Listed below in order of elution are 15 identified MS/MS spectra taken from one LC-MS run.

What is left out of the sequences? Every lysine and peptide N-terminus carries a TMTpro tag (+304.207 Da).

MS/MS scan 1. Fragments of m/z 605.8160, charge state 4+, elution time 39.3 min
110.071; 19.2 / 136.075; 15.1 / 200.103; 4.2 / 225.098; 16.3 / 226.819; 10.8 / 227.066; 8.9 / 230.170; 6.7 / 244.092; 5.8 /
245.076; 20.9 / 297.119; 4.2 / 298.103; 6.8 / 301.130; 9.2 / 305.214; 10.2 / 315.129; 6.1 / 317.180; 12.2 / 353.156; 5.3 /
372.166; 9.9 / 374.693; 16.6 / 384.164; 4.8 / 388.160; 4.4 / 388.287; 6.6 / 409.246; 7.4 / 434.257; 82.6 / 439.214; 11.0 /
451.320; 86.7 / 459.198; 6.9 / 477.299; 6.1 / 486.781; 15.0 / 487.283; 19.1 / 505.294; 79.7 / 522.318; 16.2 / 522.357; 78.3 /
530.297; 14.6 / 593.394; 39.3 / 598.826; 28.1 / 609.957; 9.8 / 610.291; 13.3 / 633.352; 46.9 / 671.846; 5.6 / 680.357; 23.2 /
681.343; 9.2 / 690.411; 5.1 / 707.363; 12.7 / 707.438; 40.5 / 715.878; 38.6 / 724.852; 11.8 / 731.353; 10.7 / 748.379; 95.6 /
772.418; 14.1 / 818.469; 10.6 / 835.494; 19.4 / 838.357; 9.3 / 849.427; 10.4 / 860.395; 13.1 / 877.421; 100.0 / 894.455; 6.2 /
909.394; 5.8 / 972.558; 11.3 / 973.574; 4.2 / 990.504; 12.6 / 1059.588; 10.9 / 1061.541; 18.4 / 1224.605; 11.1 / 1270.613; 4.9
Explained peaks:
451.320  y1 +K
522.357  y2 +A
593.394  y3 +A
707.438  y4 +N
835.494  y5 +Q
972.558  y6 +H
486.781  y6^2
1059.588  y7 +S
530.297  y7^2
598.826  y8^2 +H
680.357  y9^2 +Y
715.878  y10^2 +A
772.418  y11^2 +L
894.455  y13^2 +DE
434.257  b1 +E
505.294  b2 +A
633.352  b3 +Q
748.379  b4 +D
877.421  b5 +E
990.504  b6 +L
1061.541  b7 +A
1224.605  b8 +Y
724.852  b10^2 +HS
609.957  b13^3 +HQN
690.411  y4-NH3
818.469  y5-NH3
671.846  y9-NH3^2
707.363  y10-NH3^2
487.283  b2-H2O
731.353  b4-NH3
860.395  b5-NH3
477.299  a2
849.427  a5
200.103  internal AQ
225.098  internal HS
227.066  internal DE-H2O
244.092  internal QD
245.076  internal DE
301.130  internal YH
315.129  internal AQD
353.156  internal SHQ
372.166  internal AYH
388.160  internal YHS
459.198  internal AYHS
110.071  imm H
136.075  imm Y
305.214  tag ion
610.291  b13^3 M+1
Assignment: EAQDELAYHSHQNAAK [very strong]
Precursor error: -1.2 ppm | Intensity explained: 89%

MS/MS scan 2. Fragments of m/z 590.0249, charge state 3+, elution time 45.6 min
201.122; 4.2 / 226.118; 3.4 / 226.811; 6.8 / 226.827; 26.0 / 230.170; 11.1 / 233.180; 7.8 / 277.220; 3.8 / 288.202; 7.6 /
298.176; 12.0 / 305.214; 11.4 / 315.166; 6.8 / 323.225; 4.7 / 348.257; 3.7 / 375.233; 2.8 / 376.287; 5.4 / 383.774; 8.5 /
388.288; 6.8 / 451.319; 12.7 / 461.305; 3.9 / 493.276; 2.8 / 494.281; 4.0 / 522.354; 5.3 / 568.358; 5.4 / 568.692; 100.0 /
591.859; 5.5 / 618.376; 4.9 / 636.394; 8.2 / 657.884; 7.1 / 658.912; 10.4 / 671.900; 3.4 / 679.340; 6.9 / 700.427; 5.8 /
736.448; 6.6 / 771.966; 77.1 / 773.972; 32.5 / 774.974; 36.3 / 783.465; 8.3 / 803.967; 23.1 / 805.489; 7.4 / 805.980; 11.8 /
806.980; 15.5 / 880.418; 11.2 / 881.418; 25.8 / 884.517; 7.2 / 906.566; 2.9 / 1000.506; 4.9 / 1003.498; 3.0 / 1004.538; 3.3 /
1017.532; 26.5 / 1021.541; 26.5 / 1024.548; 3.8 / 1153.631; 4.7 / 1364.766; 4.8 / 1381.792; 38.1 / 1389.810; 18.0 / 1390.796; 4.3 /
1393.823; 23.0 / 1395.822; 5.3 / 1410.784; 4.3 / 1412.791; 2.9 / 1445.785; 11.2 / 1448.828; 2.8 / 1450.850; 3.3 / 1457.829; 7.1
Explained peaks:
451.319  y1 +K
522.354  y2 +A
636.394  y3 +N
783.465  y4 +F
884.517  y5 +T
658.912  y6^2 +K
568.692  prec-CH4SO^3
305.214  tag ion
Assignment: M[Oxidation]KTFNAK [strong]
Precursor error: -0.3 ppm | Intensity explained: 21%

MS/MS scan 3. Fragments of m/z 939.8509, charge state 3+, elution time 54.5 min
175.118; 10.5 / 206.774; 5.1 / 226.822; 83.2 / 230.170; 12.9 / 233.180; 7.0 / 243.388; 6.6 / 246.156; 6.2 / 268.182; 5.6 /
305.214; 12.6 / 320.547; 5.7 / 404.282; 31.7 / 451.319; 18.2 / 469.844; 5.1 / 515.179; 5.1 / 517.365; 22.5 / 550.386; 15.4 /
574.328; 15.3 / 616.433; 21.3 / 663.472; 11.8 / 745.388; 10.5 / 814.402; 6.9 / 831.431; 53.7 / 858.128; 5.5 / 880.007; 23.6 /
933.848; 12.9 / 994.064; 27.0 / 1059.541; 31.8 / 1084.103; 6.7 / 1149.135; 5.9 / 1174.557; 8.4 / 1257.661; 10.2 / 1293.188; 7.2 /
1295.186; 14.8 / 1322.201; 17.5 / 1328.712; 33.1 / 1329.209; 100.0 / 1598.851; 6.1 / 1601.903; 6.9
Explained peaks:
175.118  y1 +R
246.156  y2 +A
574.328  y5 +ITN
831.431  y7 +QE
1059.541  y9 +ID
1174.557  y10 +D
1149.135  y14^2
880.007  b7^2
994.064  b9^2 +ID
1322.201  b15^2
814.402  y7-NH3
933.848  prec-H2O^3
305.214  tag ion
Assignment: SEEKKEDIDQEITNAR [strong]
Precursor error: -1.0 ppm | Intensity explained: 34%

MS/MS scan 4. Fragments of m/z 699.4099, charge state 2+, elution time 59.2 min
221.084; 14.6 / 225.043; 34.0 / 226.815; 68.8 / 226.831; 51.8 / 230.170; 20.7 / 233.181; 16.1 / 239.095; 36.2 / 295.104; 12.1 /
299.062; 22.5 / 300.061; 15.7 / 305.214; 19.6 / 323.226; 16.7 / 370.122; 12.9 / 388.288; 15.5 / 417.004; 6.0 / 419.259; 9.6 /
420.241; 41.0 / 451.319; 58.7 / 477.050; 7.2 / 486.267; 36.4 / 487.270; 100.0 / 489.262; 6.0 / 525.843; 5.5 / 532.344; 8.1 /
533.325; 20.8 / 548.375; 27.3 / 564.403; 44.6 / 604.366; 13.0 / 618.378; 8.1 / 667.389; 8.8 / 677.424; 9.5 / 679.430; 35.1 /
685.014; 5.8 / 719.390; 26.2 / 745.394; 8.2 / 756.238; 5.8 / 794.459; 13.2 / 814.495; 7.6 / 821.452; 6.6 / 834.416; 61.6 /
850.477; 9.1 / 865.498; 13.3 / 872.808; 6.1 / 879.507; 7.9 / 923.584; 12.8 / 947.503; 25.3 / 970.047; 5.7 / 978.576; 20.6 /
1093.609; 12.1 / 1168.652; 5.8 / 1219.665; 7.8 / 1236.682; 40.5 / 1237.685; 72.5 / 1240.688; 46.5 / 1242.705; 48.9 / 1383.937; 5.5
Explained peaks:
451.319  y1 +K
564.403  y2 +I
679.430  y3 +D
794.459  y4 +D
865.498  y5 +A
978.576  y6 +I
420.241  b1 +D
533.325  b2 +I
604.366  b3 +A
719.390  b4 +D
834.416  b5 +D
947.503  b6 +I
305.214  tag ion
Assignment: DIADDIK [very strong]
Precursor error: -0.5 ppm | Intensity explained: 31%

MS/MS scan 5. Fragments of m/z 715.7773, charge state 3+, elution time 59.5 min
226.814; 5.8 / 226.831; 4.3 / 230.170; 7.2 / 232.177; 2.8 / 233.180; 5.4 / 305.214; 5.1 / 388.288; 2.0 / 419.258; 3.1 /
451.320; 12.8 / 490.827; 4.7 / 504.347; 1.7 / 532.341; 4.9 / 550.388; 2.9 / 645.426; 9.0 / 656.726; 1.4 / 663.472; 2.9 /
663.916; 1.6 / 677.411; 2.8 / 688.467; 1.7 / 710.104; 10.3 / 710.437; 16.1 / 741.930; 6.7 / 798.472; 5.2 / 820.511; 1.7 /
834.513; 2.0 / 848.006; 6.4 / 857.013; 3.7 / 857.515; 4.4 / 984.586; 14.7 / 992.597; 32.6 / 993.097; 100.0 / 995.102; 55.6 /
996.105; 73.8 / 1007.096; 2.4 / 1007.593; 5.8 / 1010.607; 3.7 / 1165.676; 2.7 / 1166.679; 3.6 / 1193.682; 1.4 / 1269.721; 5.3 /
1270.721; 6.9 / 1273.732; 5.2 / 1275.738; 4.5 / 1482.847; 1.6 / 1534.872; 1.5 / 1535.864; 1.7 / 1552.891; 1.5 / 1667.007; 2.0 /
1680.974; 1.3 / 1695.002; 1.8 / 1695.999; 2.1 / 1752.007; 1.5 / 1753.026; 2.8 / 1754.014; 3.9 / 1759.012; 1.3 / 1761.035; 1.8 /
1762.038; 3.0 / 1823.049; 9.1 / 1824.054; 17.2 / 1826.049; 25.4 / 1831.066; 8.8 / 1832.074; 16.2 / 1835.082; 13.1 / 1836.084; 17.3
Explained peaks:
451.320  y1 +K
550.388  y2 +V
663.472  y3 +L
1165.676  y7
490.827  b3^2 +SKR
677.411  b6^2 +PFE
1482.847  b7 +E
741.930  b7^2
798.472  b8^2 +L
1695.002  b9 +V
848.006  b9^2
1667.007  a9
710.104  prec-NH3^3
305.214  tag ion
710.437  prec-NH3^3 M+1
1166.679  y7 M+1
1695.999  b9 M+1
Assignment: SKRPFEELVK [strong]
Precursor error: -1.8 ppm | Intensity explained: 15%

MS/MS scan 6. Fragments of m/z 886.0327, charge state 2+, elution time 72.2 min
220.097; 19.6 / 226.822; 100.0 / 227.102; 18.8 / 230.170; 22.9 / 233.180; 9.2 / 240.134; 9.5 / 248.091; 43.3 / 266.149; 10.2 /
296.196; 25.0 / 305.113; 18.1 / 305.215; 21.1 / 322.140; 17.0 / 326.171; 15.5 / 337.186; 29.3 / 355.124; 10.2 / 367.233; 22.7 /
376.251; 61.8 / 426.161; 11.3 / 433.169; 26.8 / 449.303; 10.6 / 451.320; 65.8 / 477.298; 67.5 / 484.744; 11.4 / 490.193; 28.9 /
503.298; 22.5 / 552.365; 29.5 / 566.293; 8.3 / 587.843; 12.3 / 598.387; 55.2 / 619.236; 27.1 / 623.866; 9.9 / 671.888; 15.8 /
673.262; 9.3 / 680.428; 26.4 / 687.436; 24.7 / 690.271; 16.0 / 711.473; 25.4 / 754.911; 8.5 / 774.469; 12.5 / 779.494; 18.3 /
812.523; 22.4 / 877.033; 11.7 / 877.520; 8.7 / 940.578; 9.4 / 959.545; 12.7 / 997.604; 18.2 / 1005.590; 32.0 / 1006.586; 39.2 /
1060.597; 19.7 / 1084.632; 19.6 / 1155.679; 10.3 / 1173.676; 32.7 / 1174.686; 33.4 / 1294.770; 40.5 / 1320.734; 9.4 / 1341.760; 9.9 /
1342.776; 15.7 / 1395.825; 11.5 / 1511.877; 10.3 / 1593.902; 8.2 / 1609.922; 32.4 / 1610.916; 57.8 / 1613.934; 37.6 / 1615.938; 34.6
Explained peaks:
451.320  y1 +K
598.387  y2 +F
711.473  y3 +I
812.523  y4 +T
940.578  y5 +Q
997.604  y6 +G
1084.632  y7 +S
1294.770  y9 +PL
1395.825  y10 +T
376.251  b1 +A
477.298  b2 +T
687.436  b4 +PL
774.469  b5 +S
959.545  b7 +GQ
1060.597  b8 +T
1173.676  b9 +I
1155.679  b9-H2O
449.303  a2
877.033  prec-H2O^2
877.520  prec-NH3^2
305.215  tag ion
1174.686  b9 M+1
Assignment: ATPLSGQTIFK [very strong]
Precursor error: -1.6 ppm | Intensity explained: 39%

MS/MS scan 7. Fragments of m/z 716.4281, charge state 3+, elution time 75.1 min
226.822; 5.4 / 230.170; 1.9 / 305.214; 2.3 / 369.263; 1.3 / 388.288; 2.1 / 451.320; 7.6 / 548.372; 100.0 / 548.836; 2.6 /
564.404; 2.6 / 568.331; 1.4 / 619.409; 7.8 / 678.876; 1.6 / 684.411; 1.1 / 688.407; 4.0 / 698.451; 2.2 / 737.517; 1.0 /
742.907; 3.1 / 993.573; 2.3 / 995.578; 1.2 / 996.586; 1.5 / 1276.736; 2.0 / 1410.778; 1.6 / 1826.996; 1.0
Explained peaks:
451.320  y1 +K
564.404  y2 +L
737.517  b1 +K
369.263  b1^2
548.836  b4^2 +PFD
678.876  b6^2 +ME
742.907  b7^2 +Q
305.214  tag ion
Assignment: KPFDMEQVLK [strong]
Precursor error: -0.8 ppm | Intensity explained: 14%

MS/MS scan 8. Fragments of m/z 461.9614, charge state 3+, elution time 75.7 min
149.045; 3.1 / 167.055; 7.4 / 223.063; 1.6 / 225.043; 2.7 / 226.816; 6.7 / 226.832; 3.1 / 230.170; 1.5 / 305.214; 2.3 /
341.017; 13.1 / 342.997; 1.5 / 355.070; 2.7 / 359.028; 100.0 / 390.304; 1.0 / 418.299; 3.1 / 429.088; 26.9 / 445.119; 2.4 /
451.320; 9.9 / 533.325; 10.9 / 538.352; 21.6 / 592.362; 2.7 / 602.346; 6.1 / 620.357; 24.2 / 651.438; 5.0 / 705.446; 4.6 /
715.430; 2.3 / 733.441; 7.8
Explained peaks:
451.320  y1 +K
538.352  y2 +S
651.438  y3 +L
418.299  b1 +L
533.325  b2 +D
620.357  b3 +S
733.441  b4 +I
602.346  b3-H2O
715.430  b4-H2O
390.304  a1
592.362  a3
705.446  a4
305.214  tag ion
Assignment: LDSILSK [strong]; or LDSLLSK [very weak]
The sequence fits with Ile and with Leu.
Precursor error: -0.5 ppm | Intensity explained: 37%

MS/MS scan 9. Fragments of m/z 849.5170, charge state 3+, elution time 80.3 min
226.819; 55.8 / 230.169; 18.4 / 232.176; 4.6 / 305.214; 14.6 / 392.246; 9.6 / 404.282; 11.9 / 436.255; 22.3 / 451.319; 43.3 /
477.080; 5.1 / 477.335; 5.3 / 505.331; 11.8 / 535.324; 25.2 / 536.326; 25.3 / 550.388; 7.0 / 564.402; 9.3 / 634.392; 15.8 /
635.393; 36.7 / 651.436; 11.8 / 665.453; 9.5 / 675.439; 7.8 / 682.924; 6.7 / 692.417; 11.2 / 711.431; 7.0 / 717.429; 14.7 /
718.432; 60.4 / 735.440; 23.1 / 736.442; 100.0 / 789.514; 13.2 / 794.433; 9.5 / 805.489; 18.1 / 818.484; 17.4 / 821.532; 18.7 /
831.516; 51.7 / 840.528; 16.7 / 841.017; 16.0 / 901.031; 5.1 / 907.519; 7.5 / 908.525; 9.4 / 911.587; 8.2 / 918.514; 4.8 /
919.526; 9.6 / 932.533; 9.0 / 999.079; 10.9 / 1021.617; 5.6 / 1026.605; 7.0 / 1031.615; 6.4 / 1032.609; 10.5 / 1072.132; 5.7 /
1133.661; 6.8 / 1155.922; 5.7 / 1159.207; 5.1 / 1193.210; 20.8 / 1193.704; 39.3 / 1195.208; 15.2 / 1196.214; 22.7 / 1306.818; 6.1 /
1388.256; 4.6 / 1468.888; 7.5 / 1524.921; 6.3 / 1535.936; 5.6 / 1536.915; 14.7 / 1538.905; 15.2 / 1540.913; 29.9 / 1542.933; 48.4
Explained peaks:
451.319  y1 +K
550.388  y2 +V
651.436  y3 +T
911.587  y5 +FL
1026.605  y6 +D
901.031  y11^2
1021.617  y13^2 +IQ
1072.132  y14^2 +T
404.282  b1 +V
505.331  b2 +T
932.533  b6
682.924  b7^2 +K
711.431  b8^2 +G
818.484  b10^2 +VD
999.079  b13^2 +FLT
477.335  a2
305.214  tag ion
Assignment: VTIQADKGVDFLTVK [very strong]
Precursor error: -0.4 ppm | Intensity explained: 17%

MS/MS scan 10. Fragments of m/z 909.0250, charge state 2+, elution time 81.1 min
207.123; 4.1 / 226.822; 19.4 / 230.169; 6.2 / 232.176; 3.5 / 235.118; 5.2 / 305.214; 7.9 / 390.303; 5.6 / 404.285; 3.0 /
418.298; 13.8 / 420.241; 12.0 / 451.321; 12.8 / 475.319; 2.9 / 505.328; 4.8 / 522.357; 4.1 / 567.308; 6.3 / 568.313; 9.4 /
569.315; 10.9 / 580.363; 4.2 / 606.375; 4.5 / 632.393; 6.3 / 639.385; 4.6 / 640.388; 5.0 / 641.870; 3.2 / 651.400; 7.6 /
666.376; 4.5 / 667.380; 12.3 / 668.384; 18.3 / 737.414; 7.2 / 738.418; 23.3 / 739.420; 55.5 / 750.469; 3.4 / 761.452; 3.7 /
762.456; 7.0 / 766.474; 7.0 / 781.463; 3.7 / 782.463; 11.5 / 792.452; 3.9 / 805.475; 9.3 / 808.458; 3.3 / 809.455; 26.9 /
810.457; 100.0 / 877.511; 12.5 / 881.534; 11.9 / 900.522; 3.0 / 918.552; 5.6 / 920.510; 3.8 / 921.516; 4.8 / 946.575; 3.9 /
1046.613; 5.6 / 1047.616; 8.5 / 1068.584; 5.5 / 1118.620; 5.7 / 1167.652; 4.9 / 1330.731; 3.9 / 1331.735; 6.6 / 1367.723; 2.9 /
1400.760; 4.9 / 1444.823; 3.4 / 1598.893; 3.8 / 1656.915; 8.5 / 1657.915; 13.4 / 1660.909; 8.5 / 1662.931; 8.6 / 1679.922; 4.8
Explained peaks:
451.321  y1 +K
580.363  y2 +E
651.400  y3 +A
750.469  y4 +V
418.298  b1 +I
505.328  b2 +S
606.375  b3 +T
792.452  b4 +W
920.510  b5 +Q
390.303  a1
900.522  prec-NH3^2
305.214  tag ion
Assignment: ISTWQFVAEK [strong]
Precursor error: -1.4 ppm | Intensity explained: 12%
Probable second peptide in the scan: IGTTGAIQPHINVGDVLVTTASVR [z=3] - b2 475.319, b6 805.475, b7 918.552, b8 1046.613, y13 1330.731

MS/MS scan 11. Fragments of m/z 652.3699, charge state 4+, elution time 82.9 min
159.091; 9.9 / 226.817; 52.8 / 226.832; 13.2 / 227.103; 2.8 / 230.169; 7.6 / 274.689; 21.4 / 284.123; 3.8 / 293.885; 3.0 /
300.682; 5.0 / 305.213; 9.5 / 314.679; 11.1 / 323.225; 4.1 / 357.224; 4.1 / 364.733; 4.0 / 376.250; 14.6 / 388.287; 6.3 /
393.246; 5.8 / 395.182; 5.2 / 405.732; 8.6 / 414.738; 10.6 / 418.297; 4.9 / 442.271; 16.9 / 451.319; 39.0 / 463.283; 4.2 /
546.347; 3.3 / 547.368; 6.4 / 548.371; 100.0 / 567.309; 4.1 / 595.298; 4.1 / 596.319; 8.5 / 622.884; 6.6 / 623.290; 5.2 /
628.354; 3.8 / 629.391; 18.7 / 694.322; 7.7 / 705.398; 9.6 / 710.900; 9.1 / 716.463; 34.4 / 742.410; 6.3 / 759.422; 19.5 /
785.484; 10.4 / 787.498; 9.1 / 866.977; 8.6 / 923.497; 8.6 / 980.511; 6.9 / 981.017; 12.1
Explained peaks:
451.319  y1 +K
548.371  y2 +P
274.689  y2^2
376.250  b1 +A
629.391  b4 +PVG
785.484  b6 +VG
742.410  b12^2
923.497  b15^2 +FTN
980.511  b16^2 +N
981.017  y15-NH3^2
305.213  tag ion
Assignment: APVGVGFTVVDHFTNNVPK [strong]
Precursor error: -0.3 ppm | Intensity explained: 43%

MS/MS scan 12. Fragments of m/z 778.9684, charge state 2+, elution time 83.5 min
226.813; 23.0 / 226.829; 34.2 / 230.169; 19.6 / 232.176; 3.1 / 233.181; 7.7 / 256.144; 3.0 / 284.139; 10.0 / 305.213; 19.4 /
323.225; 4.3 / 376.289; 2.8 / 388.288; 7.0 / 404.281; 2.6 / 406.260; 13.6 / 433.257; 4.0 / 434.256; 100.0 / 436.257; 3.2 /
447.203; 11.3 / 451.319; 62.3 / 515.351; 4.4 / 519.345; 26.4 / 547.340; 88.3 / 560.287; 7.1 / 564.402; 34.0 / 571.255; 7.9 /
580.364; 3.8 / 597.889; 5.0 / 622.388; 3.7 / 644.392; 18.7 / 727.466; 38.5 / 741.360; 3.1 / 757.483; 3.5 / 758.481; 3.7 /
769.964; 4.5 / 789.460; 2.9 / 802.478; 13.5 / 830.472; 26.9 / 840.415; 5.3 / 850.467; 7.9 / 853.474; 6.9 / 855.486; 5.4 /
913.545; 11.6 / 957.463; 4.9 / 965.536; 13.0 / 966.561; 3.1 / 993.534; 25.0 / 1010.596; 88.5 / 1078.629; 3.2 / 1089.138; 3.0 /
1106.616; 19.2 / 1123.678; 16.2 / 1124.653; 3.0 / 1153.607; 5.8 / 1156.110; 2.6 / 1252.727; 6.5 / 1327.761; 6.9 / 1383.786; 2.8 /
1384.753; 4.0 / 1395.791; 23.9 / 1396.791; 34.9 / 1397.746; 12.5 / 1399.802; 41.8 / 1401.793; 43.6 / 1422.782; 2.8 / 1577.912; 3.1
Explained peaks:
451.319  y1 +K
564.402  y2 +L
727.466  y3 +Y
913.545  y4 +W
1010.596  y5 +P
1123.678  y6 +L
434.256  b1 +E
547.340  b2 +L
644.392  b3 +P
830.472  b4 +W
993.534  b5 +Y
1106.616  b6 +L
406.260  a1
519.345  a2
802.478  a4
965.536  a5
1078.629  a6
769.964  prec-H2O^2
256.144  internal PW-CO
284.139  internal PW
447.203  internal PWY
560.287  internal LPWY
305.213  tag ion
Assignment: ELPWYLK [very strong]
Precursor error: -2.4 ppm | Intensity explained: 63%

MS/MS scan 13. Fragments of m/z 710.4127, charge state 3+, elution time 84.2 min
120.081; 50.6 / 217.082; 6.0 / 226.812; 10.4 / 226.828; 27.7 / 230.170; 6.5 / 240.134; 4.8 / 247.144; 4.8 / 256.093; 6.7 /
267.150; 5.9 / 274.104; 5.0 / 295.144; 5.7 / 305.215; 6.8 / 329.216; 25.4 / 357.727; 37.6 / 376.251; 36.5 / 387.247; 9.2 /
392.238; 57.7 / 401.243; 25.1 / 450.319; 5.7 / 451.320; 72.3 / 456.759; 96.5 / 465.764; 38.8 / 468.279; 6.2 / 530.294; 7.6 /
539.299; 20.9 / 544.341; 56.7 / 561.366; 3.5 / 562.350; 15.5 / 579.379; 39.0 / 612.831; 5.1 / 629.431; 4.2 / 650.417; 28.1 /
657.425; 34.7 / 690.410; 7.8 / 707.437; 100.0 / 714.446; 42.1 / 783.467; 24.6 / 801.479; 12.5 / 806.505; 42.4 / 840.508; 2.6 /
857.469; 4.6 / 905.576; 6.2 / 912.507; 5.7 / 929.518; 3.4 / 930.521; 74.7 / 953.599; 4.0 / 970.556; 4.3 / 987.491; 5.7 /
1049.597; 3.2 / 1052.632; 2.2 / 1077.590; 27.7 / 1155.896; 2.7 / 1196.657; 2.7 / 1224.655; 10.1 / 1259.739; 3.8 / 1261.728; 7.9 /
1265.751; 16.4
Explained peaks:
451.320  y1 +K
579.379  y2 +Q
650.417  y3 +A
707.437  y4 +G
806.505  y5 +V
905.576  y6 +V
1052.632  y7 +F
376.251  b1 +A
544.341  b3 +PA
657.425  b4 +L
714.446  b5 +G
801.479  b6 +S
930.521  b7 +E
1077.590  b8 +F
1224.655  b9 +F
561.366  y2-H2O
562.350  y2-NH3
690.410  y4-NH3
783.467  b6-H2O
912.507  b7-H2O
629.431  a4
1049.597  a8
1196.657  a9
217.082  internal SE
247.144  internal FV
256.093  internal GSE-H2O
267.150  internal FF-CO
274.104  internal GSE
295.144  internal FF
120.081  imm F
305.215  tag ion
Assignment: APALGSEFFVVGAQK [very strong]
Precursor error: -0.7 ppm | Intensity explained: 63%

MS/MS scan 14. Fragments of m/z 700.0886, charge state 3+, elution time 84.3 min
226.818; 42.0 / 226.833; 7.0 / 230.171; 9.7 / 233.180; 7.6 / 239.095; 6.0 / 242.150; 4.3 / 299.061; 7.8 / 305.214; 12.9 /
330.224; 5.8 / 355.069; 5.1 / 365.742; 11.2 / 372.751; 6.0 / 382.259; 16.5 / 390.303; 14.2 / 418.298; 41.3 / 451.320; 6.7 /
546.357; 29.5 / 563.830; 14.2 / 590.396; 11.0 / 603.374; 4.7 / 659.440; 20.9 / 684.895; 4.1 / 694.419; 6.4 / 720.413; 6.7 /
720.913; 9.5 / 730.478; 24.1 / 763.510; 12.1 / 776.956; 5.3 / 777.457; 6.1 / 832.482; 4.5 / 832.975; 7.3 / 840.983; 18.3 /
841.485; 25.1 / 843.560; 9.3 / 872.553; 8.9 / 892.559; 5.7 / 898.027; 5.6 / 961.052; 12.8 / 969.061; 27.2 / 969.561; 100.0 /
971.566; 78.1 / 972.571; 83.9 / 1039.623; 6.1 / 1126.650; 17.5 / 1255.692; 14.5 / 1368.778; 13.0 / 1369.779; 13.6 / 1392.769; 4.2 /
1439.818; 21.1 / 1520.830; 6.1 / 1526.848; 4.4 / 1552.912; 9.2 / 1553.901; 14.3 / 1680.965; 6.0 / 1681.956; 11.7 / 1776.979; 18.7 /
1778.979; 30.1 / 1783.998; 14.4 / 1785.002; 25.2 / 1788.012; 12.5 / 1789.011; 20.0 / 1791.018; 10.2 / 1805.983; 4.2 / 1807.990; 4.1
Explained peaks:
763.510  y4
382.259  y4^2
892.559  y5 +E
1039.623  y6 +F
1126.650  y7 +S
563.830  y7^2
1255.692  y8 +E
1368.778  y9 +L
684.895  y9^2
1439.818  y10 +A
720.413  y10^2
1552.912  y11 +I
776.956  y11^2
1680.965  y12 +Q
840.983  y12^2
418.298  b1 +I
546.357  b2 +Q
659.440  b3 +I
730.478  b4 +A
843.560  b5 +L
1392.769  b10
590.396  y2-NH3
390.303  a1
694.419  prec-NH3^3
305.214  tag ion
720.913  y10^2 M+1
777.457  y11^2 M+1
841.485  y12^2 M+1
1369.779  y9 M+1
1681.956  y12 M+1
Assignment: IQIALESFEGVKR [very strong]
Precursor error: -0.2 ppm | Intensity explained: 40%

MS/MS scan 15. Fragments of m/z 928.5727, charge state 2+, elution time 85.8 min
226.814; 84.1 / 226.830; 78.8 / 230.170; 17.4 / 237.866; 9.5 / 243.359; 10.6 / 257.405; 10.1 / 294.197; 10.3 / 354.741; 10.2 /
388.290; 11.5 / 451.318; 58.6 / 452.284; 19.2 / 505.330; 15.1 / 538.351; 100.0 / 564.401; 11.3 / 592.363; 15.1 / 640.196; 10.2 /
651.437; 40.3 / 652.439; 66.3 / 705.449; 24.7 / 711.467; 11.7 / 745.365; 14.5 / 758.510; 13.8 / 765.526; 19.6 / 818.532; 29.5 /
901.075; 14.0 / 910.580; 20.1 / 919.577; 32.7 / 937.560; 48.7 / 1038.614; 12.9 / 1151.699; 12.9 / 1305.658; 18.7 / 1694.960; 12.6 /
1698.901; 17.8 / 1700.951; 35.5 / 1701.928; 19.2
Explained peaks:
451.318  y1 +K
564.401  y2 +I
711.467  y3 +F
937.560  y5 +PE
1038.614  y6 +T
1151.699  y7 +L
505.330  b2 +TV
592.363  b3 +S
705.449  b4 +I
818.532  b5 +L
919.577  b6 +T
Assignment: TVSILTPEFIK [very strong]
Precursor error: -0.4 ppm | Intensity explained: 29%

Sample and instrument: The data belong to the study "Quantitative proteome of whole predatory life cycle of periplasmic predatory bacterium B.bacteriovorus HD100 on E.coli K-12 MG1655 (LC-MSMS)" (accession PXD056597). Source species: Bdellovibrio bacteriovorus HD100. Recorded for this sample: strain: HD100 and K-12 MG1655; material: cell pellet; genotype: wild type; medium: Ca/HEPES buffer. Proteolysis: trypsin. MS instrument: Orbitrap Fusion Lumos.